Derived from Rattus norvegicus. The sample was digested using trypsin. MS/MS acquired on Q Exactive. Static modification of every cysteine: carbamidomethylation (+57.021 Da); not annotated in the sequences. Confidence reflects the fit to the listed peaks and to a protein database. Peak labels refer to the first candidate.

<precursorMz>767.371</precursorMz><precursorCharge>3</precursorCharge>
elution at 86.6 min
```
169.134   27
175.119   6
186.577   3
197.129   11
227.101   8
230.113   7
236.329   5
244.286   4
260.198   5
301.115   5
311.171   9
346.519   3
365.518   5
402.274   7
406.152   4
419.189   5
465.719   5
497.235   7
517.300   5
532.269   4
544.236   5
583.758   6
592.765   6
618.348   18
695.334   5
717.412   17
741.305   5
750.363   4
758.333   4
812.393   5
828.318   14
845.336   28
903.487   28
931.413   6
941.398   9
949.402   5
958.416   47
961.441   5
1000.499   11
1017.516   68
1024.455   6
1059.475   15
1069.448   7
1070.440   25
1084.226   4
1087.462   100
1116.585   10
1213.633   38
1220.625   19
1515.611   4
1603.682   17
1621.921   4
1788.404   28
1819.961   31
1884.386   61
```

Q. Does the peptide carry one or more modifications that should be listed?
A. No, none.

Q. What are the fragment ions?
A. y2 = 260.198; y4 = 402.274; y5 = 517.300; y6 = 618.348; y7 = 717.412; y9 = 903.487; y10 = 1017.516; y11 = 1116.585; y12 = 1213.633; y19++ = 1000.499; b3 = 301.115; b8 = 845.336; b9 = 958.416; b10 = 1087.462; b10++ = 544.236; b11++ = 592.765; b8-NH3 = 828.318; b9-NH3 = 941.398; b10-H2O = 1069.448; b10-NH3 = 1070.440; b11-H2O++ = 583.758; a10 = 1059.475; int(PV-CO) = 169.134; int(PV) = 197.129; int(EP) = 227.101; int(PVN) = 311.171; int(PVNGE) = 497.235

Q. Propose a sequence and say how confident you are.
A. QDGDRDSALEPVNGEVTDAALK (99%)